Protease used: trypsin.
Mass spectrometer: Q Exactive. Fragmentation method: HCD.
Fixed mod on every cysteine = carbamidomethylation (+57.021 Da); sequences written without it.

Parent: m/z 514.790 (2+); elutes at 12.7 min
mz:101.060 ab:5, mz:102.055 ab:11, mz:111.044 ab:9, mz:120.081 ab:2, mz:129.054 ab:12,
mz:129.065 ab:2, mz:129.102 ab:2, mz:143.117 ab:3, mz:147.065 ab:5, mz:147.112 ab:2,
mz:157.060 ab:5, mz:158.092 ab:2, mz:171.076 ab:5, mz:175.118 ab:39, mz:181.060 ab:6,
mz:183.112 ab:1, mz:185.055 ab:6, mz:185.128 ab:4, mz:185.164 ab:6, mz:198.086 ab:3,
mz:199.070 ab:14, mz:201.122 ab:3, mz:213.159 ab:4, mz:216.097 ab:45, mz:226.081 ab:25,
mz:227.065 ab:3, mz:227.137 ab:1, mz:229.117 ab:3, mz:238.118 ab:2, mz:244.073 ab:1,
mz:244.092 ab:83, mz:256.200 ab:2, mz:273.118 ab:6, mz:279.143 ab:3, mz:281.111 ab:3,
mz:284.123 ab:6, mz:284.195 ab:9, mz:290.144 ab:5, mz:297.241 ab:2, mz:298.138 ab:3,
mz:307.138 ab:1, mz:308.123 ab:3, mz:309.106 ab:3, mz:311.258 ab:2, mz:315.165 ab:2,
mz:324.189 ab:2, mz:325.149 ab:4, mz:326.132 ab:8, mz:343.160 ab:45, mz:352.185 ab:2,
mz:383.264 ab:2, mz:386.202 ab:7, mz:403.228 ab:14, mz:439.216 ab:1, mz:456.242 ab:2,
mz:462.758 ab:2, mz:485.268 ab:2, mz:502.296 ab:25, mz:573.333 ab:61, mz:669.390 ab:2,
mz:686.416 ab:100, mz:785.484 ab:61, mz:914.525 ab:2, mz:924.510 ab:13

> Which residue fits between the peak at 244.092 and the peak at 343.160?
gap=99.068; residue=valine (V); residue mass=99.068

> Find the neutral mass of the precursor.
From (m/z − 1.00728) × 2 we get 1027.565 Da.

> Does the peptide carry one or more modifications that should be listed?
Negative.

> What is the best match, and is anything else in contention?
NEVLAVIDR (near certain)

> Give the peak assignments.
175.12 y1 | 290.14 y2 | 403.23 y3 | 502.30 y4 | 573.33 y5 | 686.42 y6 | 785.48 y7 | 914.53 y8 | 244.09 b2 | 343.16 b3 | 456.24 b4 | 158.09 y1-NH3 | 273.12 y2-NH3 | 386.20 y3-NH3 | 485.27 y4-NH3 | 669.39 y6-NH3 | 226.08 b2-H2O | 227.07 b2-NH3 | 325.15 b3-H2O | 326.13 b3-NH3 | 439.22 b4-NH3 | 216.10 a2 | 315.17 a3 | 185.13 int LA | 185.16 int VL-CO | 201.12 int EV-CO | 213.16 int VL | 229.12 int EV | 284.20 int VLA | 383.26 int VLAV | 102.06 E immonium

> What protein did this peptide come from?
Aldehyde dehydrogenase (DDB_G0276305, Q551V0, Dictyostelium discoideum), residues 145 to 153.